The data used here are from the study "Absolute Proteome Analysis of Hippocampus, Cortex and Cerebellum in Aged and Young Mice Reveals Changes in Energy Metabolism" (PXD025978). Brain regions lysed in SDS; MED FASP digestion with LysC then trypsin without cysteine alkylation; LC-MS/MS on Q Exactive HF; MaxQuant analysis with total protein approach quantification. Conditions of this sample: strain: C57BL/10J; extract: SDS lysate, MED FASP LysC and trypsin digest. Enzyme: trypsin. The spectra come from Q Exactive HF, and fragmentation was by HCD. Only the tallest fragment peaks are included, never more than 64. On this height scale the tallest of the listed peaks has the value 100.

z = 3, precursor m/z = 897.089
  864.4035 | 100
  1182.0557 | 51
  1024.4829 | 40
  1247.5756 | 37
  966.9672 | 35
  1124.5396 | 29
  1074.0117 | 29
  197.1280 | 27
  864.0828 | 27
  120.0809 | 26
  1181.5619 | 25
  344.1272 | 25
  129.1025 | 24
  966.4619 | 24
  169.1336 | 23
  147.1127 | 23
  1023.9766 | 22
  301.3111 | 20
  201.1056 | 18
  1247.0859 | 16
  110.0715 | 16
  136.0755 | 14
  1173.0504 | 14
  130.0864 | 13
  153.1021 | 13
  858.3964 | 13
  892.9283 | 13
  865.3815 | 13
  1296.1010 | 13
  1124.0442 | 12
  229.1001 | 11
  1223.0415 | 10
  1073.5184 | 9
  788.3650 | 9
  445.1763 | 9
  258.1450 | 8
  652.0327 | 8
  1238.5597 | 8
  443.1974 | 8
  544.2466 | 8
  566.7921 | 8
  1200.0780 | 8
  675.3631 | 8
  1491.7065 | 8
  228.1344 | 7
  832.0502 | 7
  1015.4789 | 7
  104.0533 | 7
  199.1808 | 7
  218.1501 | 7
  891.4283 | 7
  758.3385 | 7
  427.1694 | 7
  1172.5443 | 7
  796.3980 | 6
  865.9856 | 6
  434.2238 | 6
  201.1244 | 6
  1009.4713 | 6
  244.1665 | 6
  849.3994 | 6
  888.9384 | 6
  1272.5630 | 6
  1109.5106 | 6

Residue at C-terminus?
K, lysine.

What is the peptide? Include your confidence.
VPMN(+0.98)TVDFGHVTEEWRDLQSAEK (98%)

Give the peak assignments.
147.1127 is y1, 434.2238 is y4, 675.3631 is y6, 566.7921 is y9(2+), 1491.7065 is y12, 892.9283 is y15(2+), 966.4619 is y16(2+), 1023.9766 is y17(2+), 1073.5184 is y18(2+), 1124.0442 is y19(2+), 1181.5619 is y20(2+), 1247.0859 is y21(2+), 197.1280 is b2, 443.1974 is b4, 544.2466 is b5, 758.3385 is b7, 129.1025 is y1-H2O, 130.0864 is y1-NH3, 258.1450 is y2-H2O, 1015.4789 is y17-NH3(2+), 1172.5443 is y20-H2O(2+), 1173.0504 is y20-NH3(2+), 1238.5597 is y21-NH3(2+), 169.1336 is a2, 891.4283 is parent-NH3(3+), 344.1272 is int. PMN(+0.98), 445.1763 is int. PMN(+0.98)T, 104.0533 is imm(M), 110.0715 is imm(H), 120.0809 is imm(F), 966.9672 is y16(2+)+i, 1024.4829 is y17(2+)+i, 1124.5396 is y19(2+)+i, 1182.0557 is y20(2+)+i